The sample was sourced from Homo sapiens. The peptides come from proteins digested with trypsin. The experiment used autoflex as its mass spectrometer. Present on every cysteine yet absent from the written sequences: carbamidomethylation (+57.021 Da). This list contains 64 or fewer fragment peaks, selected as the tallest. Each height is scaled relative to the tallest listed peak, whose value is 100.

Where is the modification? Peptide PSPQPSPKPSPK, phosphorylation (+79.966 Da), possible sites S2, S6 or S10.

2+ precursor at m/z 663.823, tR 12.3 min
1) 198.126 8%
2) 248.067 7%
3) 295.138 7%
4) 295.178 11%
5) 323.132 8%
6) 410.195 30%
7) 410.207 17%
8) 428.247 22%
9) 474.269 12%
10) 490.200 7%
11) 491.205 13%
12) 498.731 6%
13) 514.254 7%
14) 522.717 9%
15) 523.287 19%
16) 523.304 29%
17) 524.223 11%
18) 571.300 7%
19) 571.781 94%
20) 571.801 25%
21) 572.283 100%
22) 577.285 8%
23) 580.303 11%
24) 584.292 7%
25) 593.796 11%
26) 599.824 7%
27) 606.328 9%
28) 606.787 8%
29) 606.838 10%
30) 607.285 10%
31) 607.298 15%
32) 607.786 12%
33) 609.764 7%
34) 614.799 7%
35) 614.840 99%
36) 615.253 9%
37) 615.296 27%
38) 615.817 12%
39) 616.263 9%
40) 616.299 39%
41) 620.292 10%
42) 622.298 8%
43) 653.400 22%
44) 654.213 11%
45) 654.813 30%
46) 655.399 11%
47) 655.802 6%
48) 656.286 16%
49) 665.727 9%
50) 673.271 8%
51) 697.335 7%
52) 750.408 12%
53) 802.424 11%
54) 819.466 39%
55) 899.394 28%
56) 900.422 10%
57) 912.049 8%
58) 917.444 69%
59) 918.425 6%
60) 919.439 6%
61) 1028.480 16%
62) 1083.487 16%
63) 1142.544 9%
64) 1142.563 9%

S6 is the site: PSPQPS[Phospho]PKPSPK. There is a fit between b_4 at 410.207, y_10(2+) at 571.781 and y_8 at 917.444 and S6, and none between b_4 at 410.207, y_10(2+) at 571.781 and y_8 at 917.444 and S2. The evidence from y_4 at 428.247, y_6 at 653.400 and b_8 at 899.394 fits S6 and not S10.

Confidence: 0.99
Annotated peaks: b_4 = 410.207, y_4 = 428.247, y_9-H3PO4(2+) = 474.269, b_9(2+) = 498.731, y_9-H2O(2+) = 514.254, y_10(2+) = 571.781, y_10(2+) M+1 = 572.283, y_11-NH3(2+) = 606.787, y_11-NH3(2+) M+1 = 607.285, y_11-NH3(2+) M+2 = 607.786, precursor-H3PO4(2+) = 614.840, y_11(2+) = 615.296, y_6 = 653.400, precursor-H2O(2+) = 654.813, y_8-H3PO4 = 819.466, b_8 = 899.394, y_8-NH3 = 900.422, y_8 = 917.444, y_9-NH3 = 1028.480, b_10 = 1083.487, y_10 = 1142.563